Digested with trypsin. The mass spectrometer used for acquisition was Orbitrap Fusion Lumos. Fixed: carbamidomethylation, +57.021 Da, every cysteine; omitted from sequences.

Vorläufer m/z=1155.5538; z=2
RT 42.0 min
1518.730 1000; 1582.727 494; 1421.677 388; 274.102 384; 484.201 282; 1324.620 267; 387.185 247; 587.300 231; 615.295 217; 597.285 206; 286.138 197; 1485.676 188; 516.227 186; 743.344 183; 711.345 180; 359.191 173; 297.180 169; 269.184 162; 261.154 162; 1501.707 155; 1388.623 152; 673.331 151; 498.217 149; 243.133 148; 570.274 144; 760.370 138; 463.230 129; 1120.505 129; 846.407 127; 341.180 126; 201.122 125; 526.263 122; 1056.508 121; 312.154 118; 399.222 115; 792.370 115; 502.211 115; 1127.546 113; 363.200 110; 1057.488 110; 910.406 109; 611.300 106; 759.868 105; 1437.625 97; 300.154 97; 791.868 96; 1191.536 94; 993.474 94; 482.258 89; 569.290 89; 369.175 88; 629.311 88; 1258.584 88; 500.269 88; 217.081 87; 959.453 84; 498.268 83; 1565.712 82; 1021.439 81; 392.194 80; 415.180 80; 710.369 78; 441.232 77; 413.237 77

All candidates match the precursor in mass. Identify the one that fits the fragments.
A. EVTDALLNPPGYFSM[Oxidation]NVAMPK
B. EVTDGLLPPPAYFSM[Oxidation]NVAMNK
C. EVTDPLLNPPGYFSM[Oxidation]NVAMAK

The answer is B, EVTDGLLPPPAYFSM[Oxidation]NVAMNK.

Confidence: 0.98
What each peak is: y2 +NK (261.154), y3 +M (392.194), y4 +A (463.230), y8 (910.406), y12 (1388.623), y13 +P (1485.676), y13^2 (743.344), y14 +P (1582.727), y14^2 (791.868), b5 (502.211), b6 +L (615.295), y8-CH4SO (846.407), y9-CH4SO (993.474), y12-CH4SO (1324.620), y13-CH4SO (1421.677), y13-CH4SO^2 (711.345), y14-CH4SO (1518.730), y14-NH3 (1565.712), y14-CH4SO^2 (759.868), b3-H2O (312.154), b5-H2O (484.201), b6-H2O (597.285), b7-H2O (710.369), a2 (201.122), a6 (587.300), int. TDG (274.102), int. DGL (286.138), int. PPPA (363.200), int. TDGL (387.185), int. DGLL (399.222), int. PPPAY (526.263), int. PPPAYF (673.331), y14-CH4SO^2 isotope (760.370), y14^2 isotope (792.370)